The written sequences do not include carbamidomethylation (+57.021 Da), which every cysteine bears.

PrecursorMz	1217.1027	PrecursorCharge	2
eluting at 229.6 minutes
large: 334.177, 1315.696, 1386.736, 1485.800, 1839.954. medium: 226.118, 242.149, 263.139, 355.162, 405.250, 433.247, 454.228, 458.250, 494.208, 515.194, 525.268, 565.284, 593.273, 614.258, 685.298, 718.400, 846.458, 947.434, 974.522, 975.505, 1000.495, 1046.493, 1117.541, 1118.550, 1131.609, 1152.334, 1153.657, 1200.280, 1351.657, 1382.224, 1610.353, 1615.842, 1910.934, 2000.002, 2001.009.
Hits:
  LGYVCPQEVAPMLQQFIRPW at M+1 [probable]
Modifications: only the fixed ones
Elemental formula: C113H170N28O28S2
Monoisotopic mass: 2431.2181 Da
Share of listed intensity explained: 78%
Measured neutral mass: 2432.191 Da (M+1 peak)
Fragment assignments: y3 at 458.25 | y5 at 718.40 | y6 at 846.46 | y7 at 974.52 | y10 at 1315.70 | y11 at 1386.74 | y12 at 1485.80 | y15 at 1839.95 | y16 at 2000.00 | y16++ at 1000.50 | b3 at 334.18 | b4 at 433.25 | b5 at 593.27 | b8 at 947.43 | b9 at 1046.49 | b10 at 1117.54 | a4 at 405.25 | a5 at 565.28 | internal-PQ at 226.12 | internal-LQ at 242.15 | internal-YV at 263.14 | internal-PQE at 355.16 | internal-PQEV at 454.23 | internal-CPQE at 515.19 | internal-PQEVA at 525.27 | b10 isotope at 1118.55 | y16 isotope at 2001.01

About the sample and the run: Sample source (organism): Homo sapiens. The fragments were produced by HCD.